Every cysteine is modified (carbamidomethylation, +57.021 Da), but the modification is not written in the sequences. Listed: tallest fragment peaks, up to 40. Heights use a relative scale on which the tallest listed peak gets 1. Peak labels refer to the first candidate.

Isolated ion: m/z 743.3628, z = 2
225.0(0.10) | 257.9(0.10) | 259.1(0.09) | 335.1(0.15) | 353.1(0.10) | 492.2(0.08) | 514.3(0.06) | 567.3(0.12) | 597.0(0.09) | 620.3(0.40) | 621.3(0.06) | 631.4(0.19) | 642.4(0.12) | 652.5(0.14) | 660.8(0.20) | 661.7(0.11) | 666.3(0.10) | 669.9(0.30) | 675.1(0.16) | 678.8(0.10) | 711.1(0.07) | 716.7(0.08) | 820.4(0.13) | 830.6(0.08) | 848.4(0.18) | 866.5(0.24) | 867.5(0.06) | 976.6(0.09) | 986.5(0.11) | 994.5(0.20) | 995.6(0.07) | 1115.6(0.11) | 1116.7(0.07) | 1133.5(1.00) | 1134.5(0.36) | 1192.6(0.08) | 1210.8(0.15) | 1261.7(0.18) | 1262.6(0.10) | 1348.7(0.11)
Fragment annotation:
492.2: y4
620.3: y5 +K
820.4: y7 +TV
1133.5: y10 +PSE
567.3: y10 2+
1261.7: y11 +K
631.4: y11 2+
1348.7: y12 +S
675.1: y12 2+
225.0: b2 +HS
353.1: b3 +K
666.3: b6 +PSE
866.5: b8 +TV
994.5: b9 +K
1210.8: b11 +SE
669.9: b12 2+ +Q
335.1: b3-H2O
848.4: b8-H2O
976.6: b9-H2O
1192.6: b11-H2O
621.3: y5 isotope
867.5: b8 isotope
995.6: b9 isotope
1134.5: y10 isotope
1262.6: y11 isotope
Assignment: HSKPSETVKSEQE
Posterior probability: 99%
Modified residues: none; Calculated monoisotopic mass: 1484.7107 Da; Bond coverage: 8 of 12; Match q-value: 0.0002; Species: Schizosaccharomyces pombe; Observed mass: 1484.711 Da; Order taken from the database: P4-E6, T7-V8, S10-E11

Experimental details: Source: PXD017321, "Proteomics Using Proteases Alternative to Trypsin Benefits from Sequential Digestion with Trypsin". This sample is of Schizosaccharomyces pombe OY26 origin. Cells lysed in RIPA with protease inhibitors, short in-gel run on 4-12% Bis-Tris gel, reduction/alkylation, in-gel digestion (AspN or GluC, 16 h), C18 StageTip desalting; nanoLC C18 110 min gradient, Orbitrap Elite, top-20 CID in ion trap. Enzyme: Glu-C. The fragmentation method was CID, and the measurements were made on LTQ Orbitrap Elite. Expect fragment mass errors of up to 0.5 m/z.